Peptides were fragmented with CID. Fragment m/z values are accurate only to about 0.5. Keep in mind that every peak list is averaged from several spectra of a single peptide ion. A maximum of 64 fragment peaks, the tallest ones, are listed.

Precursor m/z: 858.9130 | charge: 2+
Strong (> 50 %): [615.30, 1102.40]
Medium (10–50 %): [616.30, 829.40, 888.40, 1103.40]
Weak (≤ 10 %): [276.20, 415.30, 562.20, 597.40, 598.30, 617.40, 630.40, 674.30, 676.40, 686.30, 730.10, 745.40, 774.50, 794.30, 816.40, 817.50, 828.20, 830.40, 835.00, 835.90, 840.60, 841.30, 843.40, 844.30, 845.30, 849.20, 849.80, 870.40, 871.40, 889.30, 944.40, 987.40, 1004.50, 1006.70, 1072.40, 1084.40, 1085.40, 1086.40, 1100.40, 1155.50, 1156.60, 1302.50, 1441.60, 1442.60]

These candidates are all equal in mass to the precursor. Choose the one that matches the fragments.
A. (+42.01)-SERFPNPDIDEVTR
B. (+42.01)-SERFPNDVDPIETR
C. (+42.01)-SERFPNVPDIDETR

B

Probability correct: 99%
Explained peaks:
276.20  y2
615.30  y5
829.40  y7
1155.50  y10
730.10  y12++
888.40  b7
987.40  b8
1102.40  b9
1441.60  b12
597.40  y5-H2O
870.40  b7-H2O
1084.40  b9-H2O
849.80  parent-H2O++
616.30  y5 iso1
830.40  y7 iso1
889.30  b7 iso1
1103.40  b9 iso1
1156.60  y10 iso1
1442.60  b12 iso1